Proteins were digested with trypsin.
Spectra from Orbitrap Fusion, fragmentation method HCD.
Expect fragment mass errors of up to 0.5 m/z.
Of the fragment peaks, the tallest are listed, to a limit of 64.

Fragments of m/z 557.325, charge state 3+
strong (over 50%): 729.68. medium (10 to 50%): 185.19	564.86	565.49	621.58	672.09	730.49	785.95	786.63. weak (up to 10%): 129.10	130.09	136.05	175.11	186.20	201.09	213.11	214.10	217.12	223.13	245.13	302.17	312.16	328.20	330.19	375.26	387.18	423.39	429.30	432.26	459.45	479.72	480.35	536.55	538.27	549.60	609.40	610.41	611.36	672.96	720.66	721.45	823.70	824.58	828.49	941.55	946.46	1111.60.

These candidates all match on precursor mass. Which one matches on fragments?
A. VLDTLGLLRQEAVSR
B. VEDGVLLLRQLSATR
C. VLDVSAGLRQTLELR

Pick A, VLDTLGLLRQEAVSR.

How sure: 0.99
Interpreted peaks:
  175.11 y1
  432.26 y4
  479.72 y8²⁺
  536.55 y9²⁺
  564.86 y10²⁺
  621.58 y11²⁺
  672.09 y12²⁺
  729.68 y13²⁺
  785.95 y14²⁺
  213.11 b2
  328.20 b3
  720.66 y13-H2O²⁺
  185.19 a2